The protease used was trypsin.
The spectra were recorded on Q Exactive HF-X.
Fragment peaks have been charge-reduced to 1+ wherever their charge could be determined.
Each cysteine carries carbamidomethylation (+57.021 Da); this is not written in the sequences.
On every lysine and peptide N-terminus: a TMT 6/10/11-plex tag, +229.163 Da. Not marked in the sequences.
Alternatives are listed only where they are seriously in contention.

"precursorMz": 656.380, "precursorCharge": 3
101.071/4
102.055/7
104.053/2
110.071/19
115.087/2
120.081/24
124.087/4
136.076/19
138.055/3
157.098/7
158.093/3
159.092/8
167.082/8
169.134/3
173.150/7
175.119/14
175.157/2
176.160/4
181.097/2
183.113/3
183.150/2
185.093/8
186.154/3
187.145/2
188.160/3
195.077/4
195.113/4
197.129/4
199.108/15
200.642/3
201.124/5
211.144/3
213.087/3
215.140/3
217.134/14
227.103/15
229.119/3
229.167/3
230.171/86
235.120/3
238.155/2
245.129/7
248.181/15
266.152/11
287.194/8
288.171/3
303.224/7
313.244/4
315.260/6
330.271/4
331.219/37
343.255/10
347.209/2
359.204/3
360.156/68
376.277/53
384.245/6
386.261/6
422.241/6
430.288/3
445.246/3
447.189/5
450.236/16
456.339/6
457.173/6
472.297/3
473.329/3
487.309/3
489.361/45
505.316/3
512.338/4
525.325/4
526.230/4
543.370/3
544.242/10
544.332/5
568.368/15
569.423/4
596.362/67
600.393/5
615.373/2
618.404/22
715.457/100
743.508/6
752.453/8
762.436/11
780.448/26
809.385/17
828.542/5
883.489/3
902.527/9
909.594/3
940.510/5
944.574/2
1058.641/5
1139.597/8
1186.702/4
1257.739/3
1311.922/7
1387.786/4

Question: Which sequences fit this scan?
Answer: TPPAPSPFDLPELK
Probability: 0.99

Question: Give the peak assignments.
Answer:
| m/z | ion |
|---|---|
| 102.055 | immonium E |
| 120.081 | immonium F |
| 230.171 | whole tag |
| 266.152 | internal PPA |
| 303.224 | a(1) |
| 331.219 | b(1) |
| 360.156 | internal PFD |
| 376.277 | y(1) |
| 447.189 | internal SPFD |
| 450.236 | internal PPAPS |
| 489.361 | y(2) |
| 525.325 | b(3) |
| 544.242 | internal PSPFD |
| 568.368 | a(4) |
| 596.362 | b(4) |
| 600.393 | y(3)-H2O |
| 618.404 | y(3) |
| 715.457 | y(4) |
| 752.453 | a(6) |
| 762.436 | b(6)-H2O |
| 780.448 | b(6) |
| 828.542 | y(5) |
| 1139.597 | b(9) |

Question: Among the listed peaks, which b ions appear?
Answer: b1, b3, b4, b6 and b9.

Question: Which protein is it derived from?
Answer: Chromosome-associated kinesin KIF4A (KIF4A, O95239), residues 1181 to 1194.

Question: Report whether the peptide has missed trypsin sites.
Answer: No site was missed.